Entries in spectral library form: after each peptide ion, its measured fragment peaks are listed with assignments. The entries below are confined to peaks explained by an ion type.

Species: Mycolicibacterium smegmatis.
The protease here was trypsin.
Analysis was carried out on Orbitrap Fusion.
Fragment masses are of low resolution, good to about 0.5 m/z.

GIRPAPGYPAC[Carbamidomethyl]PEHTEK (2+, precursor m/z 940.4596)
129.13,0.077 y1-18
147.10,0.131 y1
299.25,0.096 a3
327.27,0.610 b3
377.25,0.458 y3
486.33,0.087 y8^2+
495.35,0.195 b5
496.31,0.331 y4-18
497.39,0.095 y4-18 iso1
514.29,0.384 y4
515.23,0.116 y4 iso1
649.38,0.097 b7
693.63,0.104 y12^2+
740.44,0.383 y6
741.43,0.194 y6 iso1
752.65,0.390 b14^2+
812.46,0.494 b8
813.47,0.236 b8 iso1
867.64,0.369 b16^2+
931.85,1.000 parent-18^2+
980.58,0.206 b10
981.54,0.154 b10 iso1
1068.51,0.243 y9
1069.52,0.157 y9 iso1
1112.64,0.209 a11
1140.61,0.434 b11
1141.62,0.341 b11 iso1
1338.75,0.181 a13
1366.71,0.397 b13
Probability correct: 0.99

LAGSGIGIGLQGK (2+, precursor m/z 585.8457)
129.14,0.497 y1-18
147.18,0.161 y1
157.08,0.884 a2
185.16,0.793 b2
204.13,0.318 y2
242.19,0.271 b3
314.27,0.219 y3-18
332.21,0.425 y3
358.21,0.274 a5
502.28,0.585 y5
672.39,1.000 y7
673.37,0.193 y7 iso1
785.47,0.272 y8
842.47,0.180 y9
986.62,0.500 y11
1057.62,0.243 y12
Probability correct: 0.99

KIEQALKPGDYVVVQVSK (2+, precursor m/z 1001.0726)
147.14,0.298 y1
234.17,0.553 y2
242.16,0.290 b2
333.21,0.564 y3
371.17,0.513 b3
461.26,0.778 y4
560.42,0.552 y5
570.30,0.483 b5
660.16,0.488 y12^2+
683.35,0.690 b6
684.49,0.395 b6 iso1
758.42,0.409 y7
811.52,0.647 b7
812.58,0.392 b7 iso1
1190.66,1.000 y11
1191.71,0.778 y11 iso1
Probability correct: 0.98